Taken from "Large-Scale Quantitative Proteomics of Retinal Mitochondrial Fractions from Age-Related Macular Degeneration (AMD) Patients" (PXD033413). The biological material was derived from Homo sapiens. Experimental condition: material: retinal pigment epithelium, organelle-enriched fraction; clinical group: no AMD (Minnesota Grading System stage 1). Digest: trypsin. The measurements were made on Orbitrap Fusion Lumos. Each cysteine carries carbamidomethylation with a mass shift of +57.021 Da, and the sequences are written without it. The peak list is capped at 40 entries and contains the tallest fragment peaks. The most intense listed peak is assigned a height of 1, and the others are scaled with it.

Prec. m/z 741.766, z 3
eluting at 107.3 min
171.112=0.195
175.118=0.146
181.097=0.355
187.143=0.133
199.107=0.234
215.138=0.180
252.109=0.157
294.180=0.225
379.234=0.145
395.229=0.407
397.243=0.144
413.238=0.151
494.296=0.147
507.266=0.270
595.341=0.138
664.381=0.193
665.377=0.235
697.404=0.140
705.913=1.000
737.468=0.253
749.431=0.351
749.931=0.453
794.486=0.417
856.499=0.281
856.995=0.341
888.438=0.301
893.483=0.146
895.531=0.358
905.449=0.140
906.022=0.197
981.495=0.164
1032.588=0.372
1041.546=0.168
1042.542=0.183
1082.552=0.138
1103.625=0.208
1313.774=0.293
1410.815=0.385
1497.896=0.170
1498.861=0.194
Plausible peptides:
* PTLTVTISPPLAHTGPGPVLVR (99%)
Calculated monoisotopic mass: 2222.2787 Da
Backbone bonds with an ion: 12 of 21
From protein: Hormone-sensitive lipase (LIPE, Q05469)
Species: Homo sapiens
Measured neutral mass: 2222.276 Da
Stretches of unproven order: P1-T2, L3-T4, T6-I7, P10-L11, P16-V21
Ions assigned: 705.913 y14++, 749.931 y15++ iso1, 794.486 y8, 395.229 b4-H2O, 1410.815 y14, 1032.588 y10, 895.531 y9, 181.097 b2-H2O, 749.431 y15++, 856.995 y17++ iso1, 1313.774 y13, 856.499 y17++, 737.468 y7, 199.107 b2, 294.180 b3-H2O, 1103.625 y11, 906.022 y18++, 171.112 a2, 215.138 TL internal, 413.238 b4, 494.296 b5-H2O, 175.118 y1, 379.234 PPLA internal, 697.404 y14-NH3++, 595.341 b6-H2O, 187.143 TL-CO internal